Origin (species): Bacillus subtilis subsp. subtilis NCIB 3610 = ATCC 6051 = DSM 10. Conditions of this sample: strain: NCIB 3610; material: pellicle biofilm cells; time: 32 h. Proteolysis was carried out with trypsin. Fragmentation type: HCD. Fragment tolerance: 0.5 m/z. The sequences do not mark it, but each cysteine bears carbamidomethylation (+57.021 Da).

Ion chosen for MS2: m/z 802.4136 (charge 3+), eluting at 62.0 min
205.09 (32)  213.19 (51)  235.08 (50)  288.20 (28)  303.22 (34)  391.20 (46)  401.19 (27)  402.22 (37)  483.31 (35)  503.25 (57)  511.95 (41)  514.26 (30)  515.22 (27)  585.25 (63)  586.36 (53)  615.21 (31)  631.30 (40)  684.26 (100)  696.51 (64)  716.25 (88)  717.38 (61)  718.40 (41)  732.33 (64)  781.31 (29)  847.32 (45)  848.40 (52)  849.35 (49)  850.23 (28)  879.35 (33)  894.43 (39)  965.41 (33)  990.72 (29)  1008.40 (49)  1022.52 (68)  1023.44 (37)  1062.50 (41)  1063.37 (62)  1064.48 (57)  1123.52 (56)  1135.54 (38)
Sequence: RIQNGDPIAGLFDEFTQTVQR
Chance of being right: 99%
Precursor error: +2.3 ppm | Bonds covered: 14 of 20 | Taxon: Bacillus subtilis | Order taken from the database: R1-D6, Q20-R21
Peak labels:
y2: 303.22
b7 2+: 391.20
y3: 402.22
b9 2+: 483.31
y4: 503.25
b10 2+: 511.95
y5: 631.30
b6: 684.26
y6: 732.33
b7: 781.31
y7: 879.35
b8: 894.43
b9: 965.41
y8: 1008.40
b10: 1022.52
b10 iso1: 1023.44
y9: 1123.52
b11: 1135.54